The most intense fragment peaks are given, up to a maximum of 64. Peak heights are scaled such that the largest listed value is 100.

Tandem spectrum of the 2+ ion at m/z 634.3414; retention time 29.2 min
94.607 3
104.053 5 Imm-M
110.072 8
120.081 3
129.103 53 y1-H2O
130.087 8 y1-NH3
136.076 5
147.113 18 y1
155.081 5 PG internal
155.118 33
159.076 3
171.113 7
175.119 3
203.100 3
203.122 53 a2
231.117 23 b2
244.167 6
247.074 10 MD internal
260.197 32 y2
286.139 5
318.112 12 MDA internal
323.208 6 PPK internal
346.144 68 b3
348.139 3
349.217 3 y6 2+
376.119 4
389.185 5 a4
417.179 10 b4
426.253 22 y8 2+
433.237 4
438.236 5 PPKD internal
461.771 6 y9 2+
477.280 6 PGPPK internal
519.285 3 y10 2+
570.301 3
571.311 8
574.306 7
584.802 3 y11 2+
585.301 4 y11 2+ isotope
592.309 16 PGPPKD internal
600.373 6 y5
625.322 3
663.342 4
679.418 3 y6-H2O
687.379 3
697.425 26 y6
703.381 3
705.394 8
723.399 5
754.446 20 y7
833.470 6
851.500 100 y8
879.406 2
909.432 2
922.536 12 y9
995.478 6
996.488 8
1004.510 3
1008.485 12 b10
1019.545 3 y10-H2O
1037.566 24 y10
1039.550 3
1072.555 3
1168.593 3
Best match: VMDAPGPPKDLK
Confidence: 0.99
Modified residues: none
Protein match: Titin (Ttn, A2ASS6)
Taxon: Mus musculus
Neutral mass: 1266.668 Da
Order taken from the database: P8-D10

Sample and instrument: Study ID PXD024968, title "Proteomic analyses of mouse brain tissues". The sample was sourced from Mus musculus. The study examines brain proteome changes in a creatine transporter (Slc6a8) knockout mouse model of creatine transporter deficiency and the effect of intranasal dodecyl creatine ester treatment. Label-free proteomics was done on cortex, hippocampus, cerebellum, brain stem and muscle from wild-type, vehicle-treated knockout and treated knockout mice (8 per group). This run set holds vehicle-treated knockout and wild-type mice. Tissue proteins run briefly into an SDS-PAGE gel, single band excised, trypsin digested; label-free shotgun LC-MS/MS on a Q Exactive HF; Mascot search against mouse SwissProt. Proteolysis was carried out with trypsin. MS instrument: Q Exactive HF | fragmentation: HCD.